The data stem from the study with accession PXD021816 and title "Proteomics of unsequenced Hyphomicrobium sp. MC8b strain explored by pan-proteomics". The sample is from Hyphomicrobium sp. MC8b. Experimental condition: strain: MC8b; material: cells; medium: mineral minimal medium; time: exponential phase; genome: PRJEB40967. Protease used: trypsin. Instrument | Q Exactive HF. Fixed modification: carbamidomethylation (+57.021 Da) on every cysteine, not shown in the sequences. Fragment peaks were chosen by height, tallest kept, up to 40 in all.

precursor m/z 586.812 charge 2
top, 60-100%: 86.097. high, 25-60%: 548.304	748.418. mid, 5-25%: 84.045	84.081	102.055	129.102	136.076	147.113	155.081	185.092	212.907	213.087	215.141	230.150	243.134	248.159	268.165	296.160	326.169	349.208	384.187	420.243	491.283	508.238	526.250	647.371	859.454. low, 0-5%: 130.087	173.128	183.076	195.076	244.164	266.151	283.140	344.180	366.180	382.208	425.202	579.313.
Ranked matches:
- [Gln->pyro-Glu]-QALETVGAATTK: near certain
Modified residues: cyclisation to pyroglutamate on the N-terminus | Chemical formula: C50H85N13O19 | Monoisotopic mass: 1171.6085 Da | Matched intensity: 84% | Source protein: Phasin (HYPDE_40008, N0BHN7) | Protein positions: 138-149 | Measured neutral mass: 1171.609 Da | Residues the ladder does not order: Q1-A2
Ion assignments:
- imm. L/I, 86.097
- y6, 548.304
- y8, 748.418
- y7, 647.371
- LE internal, 243.134
- b3, 296.160
- y2, 248.159
- imm. E, 102.055
- y3, 349.208
- LET-H2O internal, 326.169
- a3, 268.165
- b5-H2O, 508.238
- y4, 420.243
- y1-H2O, 129.102
- y1, 147.113
- b5, 526.250
- y5, 491.283
- y9-H2O, 859.454
- imm. K-NH3, 84.081
- a1, 84.045
- y2-H2O, 230.150
- LE-CO internal, 215.141
- a2, 155.081
- LET internal, 344.180
- b4, 425.202
- y1-NH3, 130.087
- b2, 183.076